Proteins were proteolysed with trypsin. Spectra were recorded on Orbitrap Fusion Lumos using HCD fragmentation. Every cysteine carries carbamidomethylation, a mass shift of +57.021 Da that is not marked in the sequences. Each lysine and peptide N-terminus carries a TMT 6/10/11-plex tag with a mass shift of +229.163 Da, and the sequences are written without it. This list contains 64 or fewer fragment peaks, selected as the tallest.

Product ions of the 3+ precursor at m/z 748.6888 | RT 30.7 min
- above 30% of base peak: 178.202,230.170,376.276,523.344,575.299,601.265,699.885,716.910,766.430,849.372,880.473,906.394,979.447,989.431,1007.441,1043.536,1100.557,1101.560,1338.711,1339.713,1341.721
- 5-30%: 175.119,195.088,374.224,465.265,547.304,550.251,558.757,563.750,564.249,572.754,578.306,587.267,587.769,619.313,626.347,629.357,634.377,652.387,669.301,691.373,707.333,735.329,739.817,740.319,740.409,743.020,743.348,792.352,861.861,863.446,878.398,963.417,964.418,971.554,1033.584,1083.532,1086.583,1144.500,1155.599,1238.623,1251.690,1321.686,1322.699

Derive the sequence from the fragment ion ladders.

The 3+ precursor at m/z 748.6888 corresponds to a neutral mass of 2243.045 Da.

y ions in order from the C-terminus, measured from water plus a proton (19.018):
y1 376.276: +357.258 = K(+229.16)
y2 523.344: +147.068 = F
y3 652.387: +129.043 = E
y4 766.430: +114.043 = N
y5 880.473: +114.043 = N
y6 1043.536: +163.063 = Y
y7 1100.557: +57.021 = G
Difference between MH+ and the last y ion: 1143.49 = residues left unassigned

The b-ion series, read from the N-terminus, with a start of 1.007 (one proton):
b2 374.224: +373.217 = a gap that fits G + S, after taking off the terminal +229.16 (order open)
b4 575.299: +201.075 = a gap that fits N + S (order open)
b5 735.329: +160.030 = C(+57.02)
b6 792.352: +57.023 = G
b7 849.372: +57.020 = G
b8 906.394: +57.022 = G
b9 1007.441: +101.047 = T
b10 1144.500: +137.059 = H

The steps fix <373.217><201.075>CGGGTHGYNNEFK, where a mass stands for residues that they leave open.

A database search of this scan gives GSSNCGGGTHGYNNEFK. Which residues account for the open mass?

Gap 373.217 -> [+229.1629]-GS (373.216)
Gap 201.075 -> SN (201.075)
Calculated mass 2243.043 Da; observed 2243.045 Da.

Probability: 0.99
Interpreted peaks: 195.088 is internal HG | 230.170 is whole tag | 374.224 is b2 | 376.276 is y1 | 523.344 is y2 | 547.304 is a4 | 563.750 is b10-H2O²⁺ | 572.754 is b10²⁺ | 575.299 is b4 | 601.265 is b11²⁺ | 619.313 is y8²⁺ | 634.377 is y3-H2O | 652.387 is y3 | 707.333 is a5 | 735.329 is b5 | 739.817 is b13²⁺ | 740.319 is b13²⁺ 13C | 743.020 is parent-NH3³⁺ | 743.348 is parent-NH3³⁺ 13C | 766.430 is y4 | 792.352 is b6 | 849.372 is b7 | 863.446 is y5-NH3 | 878.398 is a8 | 880.473 is y5 | 906.394 is b8 | 979.447 is a9 | 989.431 is b9-H2O | 1007.441 is b9 | 1043.536 is y6 | 1083.532 is y7-NH3 | 1100.557 is y7 | 1101.560 is y7 13C | 1144.500 is b10